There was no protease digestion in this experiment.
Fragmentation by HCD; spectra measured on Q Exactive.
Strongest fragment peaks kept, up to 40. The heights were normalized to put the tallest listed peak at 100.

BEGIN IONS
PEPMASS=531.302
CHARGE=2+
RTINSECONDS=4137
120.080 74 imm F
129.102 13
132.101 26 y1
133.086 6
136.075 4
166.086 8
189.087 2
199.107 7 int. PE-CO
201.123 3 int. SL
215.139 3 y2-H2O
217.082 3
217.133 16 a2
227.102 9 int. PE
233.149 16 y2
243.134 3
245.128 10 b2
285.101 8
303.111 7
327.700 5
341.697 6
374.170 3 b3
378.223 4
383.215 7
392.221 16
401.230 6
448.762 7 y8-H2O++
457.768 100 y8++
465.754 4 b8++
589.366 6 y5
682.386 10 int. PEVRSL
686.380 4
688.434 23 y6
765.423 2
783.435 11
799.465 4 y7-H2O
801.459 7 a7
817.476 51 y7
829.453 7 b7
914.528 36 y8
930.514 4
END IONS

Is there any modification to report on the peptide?
No.

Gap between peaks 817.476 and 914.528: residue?
The interval measures 97.052 and matches proline (P), residue mass 97.053.

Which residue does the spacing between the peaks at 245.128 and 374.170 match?
Gap: 129.042 | Match: glutamate (E) | Residue mass: 129.043

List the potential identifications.
FPEVRSLTL
Chance of being right: 99%
Lower-ranked matches: none

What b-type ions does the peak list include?
b2, b3, b7 and b8.

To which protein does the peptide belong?
tRNA (32-2'-O)-methyltransferase regulator THADA (THADA, Q6YHU6), residues 1553 to 1561.

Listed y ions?
y1, y2, y5, y6, y7 and y8.